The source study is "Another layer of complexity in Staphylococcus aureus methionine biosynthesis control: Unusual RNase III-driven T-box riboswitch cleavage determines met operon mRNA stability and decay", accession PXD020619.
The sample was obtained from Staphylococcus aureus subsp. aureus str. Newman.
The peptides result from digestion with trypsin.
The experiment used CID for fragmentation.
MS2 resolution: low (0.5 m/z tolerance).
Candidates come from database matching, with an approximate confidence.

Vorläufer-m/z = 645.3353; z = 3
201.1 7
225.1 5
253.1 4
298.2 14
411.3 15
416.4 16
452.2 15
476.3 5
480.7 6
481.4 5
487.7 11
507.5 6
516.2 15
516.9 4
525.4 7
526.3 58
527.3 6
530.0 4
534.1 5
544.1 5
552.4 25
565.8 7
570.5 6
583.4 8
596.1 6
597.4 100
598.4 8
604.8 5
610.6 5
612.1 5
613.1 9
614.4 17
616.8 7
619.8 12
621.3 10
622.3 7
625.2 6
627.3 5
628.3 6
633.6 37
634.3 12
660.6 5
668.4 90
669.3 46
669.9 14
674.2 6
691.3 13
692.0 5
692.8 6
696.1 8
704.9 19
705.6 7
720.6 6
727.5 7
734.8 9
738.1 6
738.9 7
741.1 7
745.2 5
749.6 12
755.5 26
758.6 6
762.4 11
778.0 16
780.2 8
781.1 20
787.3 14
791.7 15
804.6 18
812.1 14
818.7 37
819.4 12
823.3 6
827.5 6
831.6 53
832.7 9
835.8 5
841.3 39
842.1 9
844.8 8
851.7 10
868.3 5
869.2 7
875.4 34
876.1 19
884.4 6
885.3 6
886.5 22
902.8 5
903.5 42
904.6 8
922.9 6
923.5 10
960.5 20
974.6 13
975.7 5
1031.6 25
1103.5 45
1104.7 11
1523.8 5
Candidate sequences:
#1 VFDNSQLVAEYAADIIR(+10.01) - near certain, 99%
Modifications: a heavy SILAC label on R17 | Share of listed intensity explained: 57% | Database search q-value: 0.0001 | From protein: Uncharacterized protein (NWMN_1746, A0A0H3KHB9) | Protein positions: 7-23 | Species: Staphylococcus aureus | Measured neutral mass: 1932.984 Da
Fragment ions: 298.2 = y2 | 411.3 = y3 | 526.3 = y4 | 597.4 = y5 | 668.4 = y6 | 831.6 = y7 | 416.4 = y7²⁺ | 960.5 = y8 | 480.7 = y8²⁺ | 1031.6 = y9 | 516.2 = y9²⁺ | 565.8 = y10²⁺ | 844.8 = y15²⁺ | 476.3 = b4 | 691.3 = b6 | 903.5 = b8 | 452.2 = b8²⁺ | 974.6 = b9 | 487.7 = b9²⁺ | 1103.5 = b10 | 552.4 = b10²⁺ | 633.6 = b11²⁺ | 704.9 = b13²⁺ | 1523.8 = b14 | 762.4 = b14²⁺ | 818.7 = b15²⁺ | 875.4 = b16²⁺ | 778.0 = y14-H2O²⁺ | 787.3 = b7-NH3 or y14²⁺ | 527.3 = y4+i | 598.4 = y5+i | 832.7 = y7+i | 904.6 = b8+i | 975.7 = b9+i | 1104.7 = b10+i